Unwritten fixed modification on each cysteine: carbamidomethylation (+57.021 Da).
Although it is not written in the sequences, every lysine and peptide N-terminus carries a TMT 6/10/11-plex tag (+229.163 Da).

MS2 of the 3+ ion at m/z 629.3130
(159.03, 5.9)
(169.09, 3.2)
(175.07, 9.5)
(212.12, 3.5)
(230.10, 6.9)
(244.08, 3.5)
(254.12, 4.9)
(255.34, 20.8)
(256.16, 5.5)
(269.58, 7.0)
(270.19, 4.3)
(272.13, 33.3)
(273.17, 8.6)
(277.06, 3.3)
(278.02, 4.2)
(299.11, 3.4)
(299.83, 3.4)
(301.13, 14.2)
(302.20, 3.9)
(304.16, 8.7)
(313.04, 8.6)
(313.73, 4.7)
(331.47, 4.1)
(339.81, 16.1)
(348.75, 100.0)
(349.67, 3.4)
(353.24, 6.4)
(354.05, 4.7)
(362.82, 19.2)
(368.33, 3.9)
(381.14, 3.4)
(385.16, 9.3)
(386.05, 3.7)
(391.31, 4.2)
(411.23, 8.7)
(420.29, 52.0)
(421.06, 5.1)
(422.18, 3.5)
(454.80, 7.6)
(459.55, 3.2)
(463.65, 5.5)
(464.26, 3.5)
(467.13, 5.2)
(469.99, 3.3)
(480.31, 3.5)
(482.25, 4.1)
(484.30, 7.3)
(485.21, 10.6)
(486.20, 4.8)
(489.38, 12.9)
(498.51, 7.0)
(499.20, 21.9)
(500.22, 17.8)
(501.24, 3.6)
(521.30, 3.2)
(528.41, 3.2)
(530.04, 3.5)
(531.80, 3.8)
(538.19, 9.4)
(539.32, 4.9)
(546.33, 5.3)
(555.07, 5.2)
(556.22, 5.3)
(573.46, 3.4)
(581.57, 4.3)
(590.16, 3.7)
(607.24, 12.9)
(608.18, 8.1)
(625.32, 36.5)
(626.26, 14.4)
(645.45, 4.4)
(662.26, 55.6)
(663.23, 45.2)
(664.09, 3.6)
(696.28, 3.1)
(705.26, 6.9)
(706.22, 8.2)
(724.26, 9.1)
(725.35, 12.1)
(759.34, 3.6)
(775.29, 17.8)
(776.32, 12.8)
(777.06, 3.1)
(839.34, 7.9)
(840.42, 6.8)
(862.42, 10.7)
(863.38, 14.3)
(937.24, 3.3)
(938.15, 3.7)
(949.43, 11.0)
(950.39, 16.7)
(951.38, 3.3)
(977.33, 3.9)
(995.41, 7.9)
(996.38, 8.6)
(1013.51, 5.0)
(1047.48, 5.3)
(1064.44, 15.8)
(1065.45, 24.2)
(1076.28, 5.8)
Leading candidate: APSAS(ph)VDSSLYNLPR
Est. probability: 0.65
Other possibilities: APS(ph)ASVDSSLYNLPR, 0.30
From protein: GRB2-associated-binding protein 1 (GAB1, Q13480)
Residues: 249-263
Precursor neutral mass: 1884.917 Da
Explained peaks, assuming the first:
662.26 → y5
420.29 → b7-H3PO4²⁺
625.32 → b5-H3PO4
272.13 → y2
499.20 → y4
775.29 → y6
1064.44 → y9
626.26 → b5-H3PO4 iso1
301.13 → b1
949.43 → y8
862.42 → y7
485.21 → b3
175.07 → y1
538.19 → b4-H2O
385.16 → y3
724.26 → b6-H3PO4
839.34 → b7-H3PO4
705.26 → b5-H2O
463.65 → b8-H3PO4²⁺
1013.51 → b9-H3PO4
254.12 → y2-H2O

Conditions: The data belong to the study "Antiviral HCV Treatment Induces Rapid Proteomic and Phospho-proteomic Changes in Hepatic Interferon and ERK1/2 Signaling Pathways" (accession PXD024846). Biological source: Homo sapiens. The peptides were measured on Orbitrap Fusion. Fragment m/z values are accurate only to about 0.5.